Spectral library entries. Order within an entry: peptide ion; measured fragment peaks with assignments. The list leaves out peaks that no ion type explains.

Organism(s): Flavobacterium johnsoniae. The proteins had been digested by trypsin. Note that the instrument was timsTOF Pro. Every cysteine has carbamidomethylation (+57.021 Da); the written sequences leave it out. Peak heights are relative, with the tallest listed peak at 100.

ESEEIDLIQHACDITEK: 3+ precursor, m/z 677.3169
241.0798	4	int(EE-H2O)
259.0919	6	int(EE)
328.1113	7	b3-H2O
346.1226	2	b3
377.2059	2	y3
457.1558	17	b4-H2O
490.2871	2	y4
551.2509	4	y9^2
560.2573	3	a5
570.2364	2	b5-H2O
588.2512	2	b5
605.3220	3	y5
633.3101	2	b11^2
664.3350	11	y11^2
685.2689	8	b6-H2O
703.2752	2	b6
765.3409	2	y6
898.4268	3	y15-H2O^2
907.4372	14	y15^2
973.4420	9	y8
1083.4834	13	y9-H2O
1214.5836	18	y10
1442.6970	100	y12
1555.7802	42	y13
1684.8246	29	y14
1796.8619	9	y15-NH3
2029.9479	22	precursor
Probability: 0.99